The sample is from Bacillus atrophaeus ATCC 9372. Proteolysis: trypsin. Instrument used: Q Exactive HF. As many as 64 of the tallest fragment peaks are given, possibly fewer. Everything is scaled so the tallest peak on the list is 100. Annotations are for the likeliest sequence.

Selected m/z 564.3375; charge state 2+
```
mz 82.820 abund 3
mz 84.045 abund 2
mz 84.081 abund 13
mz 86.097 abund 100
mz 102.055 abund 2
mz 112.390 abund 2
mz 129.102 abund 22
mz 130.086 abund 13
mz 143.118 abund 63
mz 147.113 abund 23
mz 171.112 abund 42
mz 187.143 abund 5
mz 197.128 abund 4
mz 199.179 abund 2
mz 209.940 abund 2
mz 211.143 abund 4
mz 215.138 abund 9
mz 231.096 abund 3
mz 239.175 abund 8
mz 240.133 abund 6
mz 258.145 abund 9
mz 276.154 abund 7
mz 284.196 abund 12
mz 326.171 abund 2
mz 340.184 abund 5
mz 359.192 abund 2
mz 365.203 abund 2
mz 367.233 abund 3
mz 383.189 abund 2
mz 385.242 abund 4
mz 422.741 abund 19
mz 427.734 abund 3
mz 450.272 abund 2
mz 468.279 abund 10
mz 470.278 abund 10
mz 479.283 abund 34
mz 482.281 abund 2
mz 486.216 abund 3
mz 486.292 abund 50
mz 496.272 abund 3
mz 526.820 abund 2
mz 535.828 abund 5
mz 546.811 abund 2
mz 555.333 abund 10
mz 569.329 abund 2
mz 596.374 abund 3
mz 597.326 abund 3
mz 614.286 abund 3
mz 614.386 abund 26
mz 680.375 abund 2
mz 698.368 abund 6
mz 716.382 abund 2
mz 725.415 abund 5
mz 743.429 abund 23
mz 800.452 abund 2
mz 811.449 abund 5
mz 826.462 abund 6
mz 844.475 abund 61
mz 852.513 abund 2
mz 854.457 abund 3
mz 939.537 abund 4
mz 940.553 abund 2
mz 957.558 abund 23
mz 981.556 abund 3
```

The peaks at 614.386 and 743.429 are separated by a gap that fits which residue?
Gap: 129.043 | Match: glutamate (E) | Residue mass: 129.043

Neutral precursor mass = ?
1126.660 Da, where the mass equals 2 times (m/z − 1.00728).

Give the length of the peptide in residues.
10 residues.

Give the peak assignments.
y1 +K 147.113, y2 +E 276.154, y4 +PL 486.292, y5 +K 614.386, y6 +E 743.429, y7 +T 844.475, y7++ 422.741, y8 +L 957.558, y8++ 479.283, y9++ +L 535.828, b2 +GL 171.112, b3 +L 284.196, b4 +T 385.242, b8 852.513, b9 +E 981.556, y1-H2O 129.102, y1-NH3 130.086, y2-H2O 258.145, y4-H2O 468.279, y5-H2O 596.374, y6-H2O 725.415, y7-H2O 826.462, y8-H2O++ 470.278, y9-H2O++ 526.820, b4-H2O 367.233, b5-H2O 496.272, b9-H2O++ 482.281, a2 143.118, parent-H2O++ 555.333, int(LT-CO) 187.143, int(LT-H2O) 197.128, int(PL) 211.143, int(LT) 215.138, int(TE) 231.096, int(PLE) 340.184, int(TEK) 359.192, immonium E-H2O 84.045, immonium K-NH3 84.081, immonium L/I 86.097, immonium E 102.055

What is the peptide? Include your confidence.
  GLLTEKPLEK	confident

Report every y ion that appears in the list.
y1, y2, y4, y5, y6, y7, y8 and y9.